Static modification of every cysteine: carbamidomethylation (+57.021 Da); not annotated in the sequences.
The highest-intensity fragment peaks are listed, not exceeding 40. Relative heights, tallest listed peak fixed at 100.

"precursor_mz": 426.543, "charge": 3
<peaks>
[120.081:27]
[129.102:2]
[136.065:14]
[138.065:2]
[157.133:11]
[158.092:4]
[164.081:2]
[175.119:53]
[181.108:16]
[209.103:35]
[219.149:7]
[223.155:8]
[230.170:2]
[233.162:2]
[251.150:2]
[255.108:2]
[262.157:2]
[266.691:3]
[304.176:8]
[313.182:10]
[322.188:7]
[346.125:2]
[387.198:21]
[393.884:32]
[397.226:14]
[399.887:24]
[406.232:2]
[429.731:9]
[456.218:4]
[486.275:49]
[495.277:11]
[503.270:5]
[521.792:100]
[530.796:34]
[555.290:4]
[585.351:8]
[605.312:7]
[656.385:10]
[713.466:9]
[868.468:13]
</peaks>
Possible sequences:
  HAIFRVS(ph)PDR: very high
Molecular formula: C53H85N18O17P
Cleavages seen: 5 of 9
Protein: Filamin A-interacting protein 1-like (FILIP1L, Q4L180)
Organism: Homo sapiens
Interpreted peaks:
imm(F) 120.081
y1-NH3 158.092
y1 175.119
a2 181.108
b2 209.103
b3-H2O 304.176
b5(2+) 313.182
b3 322.188
y3 387.198
prec-H3PO4(3+) 393.884
b7-H3PO4(2+) 397.226
y7-H3PO4(2+) 429.731
y4-H3PO4 456.218
y8-H3PO4(2+) 486.275
b9-H3PO4(2+) 503.270
y9-H3PO4(2+) 521.792
y5-H3PO4 555.290

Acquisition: Sample origin: Homo sapiens. The sample: material: cancer cell line. Cleaved with trypsin. For these measurements the instrument was Q Exactive Plus.